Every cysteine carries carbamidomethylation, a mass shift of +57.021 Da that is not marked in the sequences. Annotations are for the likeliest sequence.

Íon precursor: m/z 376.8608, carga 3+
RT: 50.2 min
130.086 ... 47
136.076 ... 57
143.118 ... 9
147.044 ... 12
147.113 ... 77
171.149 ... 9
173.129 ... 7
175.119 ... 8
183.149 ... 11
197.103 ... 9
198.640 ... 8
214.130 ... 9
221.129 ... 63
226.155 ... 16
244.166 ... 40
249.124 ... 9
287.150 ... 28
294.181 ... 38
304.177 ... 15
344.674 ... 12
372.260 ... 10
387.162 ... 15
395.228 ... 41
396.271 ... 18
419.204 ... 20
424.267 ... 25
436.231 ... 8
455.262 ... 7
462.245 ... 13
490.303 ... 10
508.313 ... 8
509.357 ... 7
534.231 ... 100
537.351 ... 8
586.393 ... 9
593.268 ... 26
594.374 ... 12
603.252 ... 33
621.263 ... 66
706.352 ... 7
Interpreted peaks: 130.086 (y1-NH3) | 147.113 (y1) | 221.129 (int. TF-CO) | 249.124 (int. TF) | 287.150 (b2-NH3) | 294.181 (y2) | 304.177 (b2) | 387.162 (int. RDD) | 395.228 (y3) | 419.204 (b3) | 490.303 (y4-H2O) | 508.313 (y4) | 534.231 (b4) | 593.268 (a5) | 603.252 (b5-H2O) | 621.263 (b5)
Potential peptides:
- FRDDSLTFK: 99%
Calculated monoisotopic mass: 1127.5611 Da
Precursor mass error: -0.5 ppm
Bonds covered: 7 of 8
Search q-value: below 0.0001
Species: Cajanus cajan

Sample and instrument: Source organism: Cajanus cajan. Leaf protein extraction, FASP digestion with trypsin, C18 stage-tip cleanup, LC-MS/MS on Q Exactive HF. Recorded for this sample: material: leaf. The peptides result from digestion with trypsin. The mass spectrometer used for acquisition was Q Exactive HF.